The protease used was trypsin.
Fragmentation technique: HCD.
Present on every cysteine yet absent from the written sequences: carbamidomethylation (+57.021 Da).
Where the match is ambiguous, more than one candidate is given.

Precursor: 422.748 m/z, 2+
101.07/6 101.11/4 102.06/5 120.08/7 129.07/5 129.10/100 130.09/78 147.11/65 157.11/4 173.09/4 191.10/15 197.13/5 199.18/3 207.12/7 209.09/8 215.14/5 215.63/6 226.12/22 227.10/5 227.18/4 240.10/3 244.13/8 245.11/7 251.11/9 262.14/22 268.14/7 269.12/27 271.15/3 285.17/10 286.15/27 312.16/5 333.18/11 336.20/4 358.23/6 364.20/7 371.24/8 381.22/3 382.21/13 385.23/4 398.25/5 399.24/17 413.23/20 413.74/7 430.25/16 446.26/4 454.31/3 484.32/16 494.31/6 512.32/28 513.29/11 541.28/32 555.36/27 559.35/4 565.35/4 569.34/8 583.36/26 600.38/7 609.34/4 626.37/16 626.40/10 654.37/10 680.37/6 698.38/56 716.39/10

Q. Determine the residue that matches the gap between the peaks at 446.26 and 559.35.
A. A gap of 113.09 fits leucine or isoleucine (L/I), residue mass 113.08.

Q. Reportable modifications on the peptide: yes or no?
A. Nope.

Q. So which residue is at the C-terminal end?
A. K, that is, lysine.

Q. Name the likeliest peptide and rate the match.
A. ERILADK
Match probability: 99%

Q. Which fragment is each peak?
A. 147.11 = y1, 262.14 = y2, 333.18 = y3, 446.26 = y4, 559.35 = y5, 358.23 = y6 2+, 286.15 = b2, 399.24 = b3, 512.32 = b4, 583.36 = b5, 698.38 = b6, 129.10 = y1-H2O, 130.09 = y1-NH3, 244.13 = y2-H2O, 245.11 = y2-NH3, 268.14 = b2-H2O, 269.12 = b2-NH3, 381.22 = b3-H2O, 382.21 = b3-NH3, 494.31 = b4-H2O, 565.35 = b5-H2O, 680.37 = b6-H2O, 102.06 = a1, 371.24 = a3, 484.32 = a4, 555.36 = a5, 413.74 = parent-H2O 2+, 199.18 = internal IL-CO, 227.18 = internal IL, 454.31 = internal RILA, 101.11 = imm. K

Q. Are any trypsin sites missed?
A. 1 in total, after R2.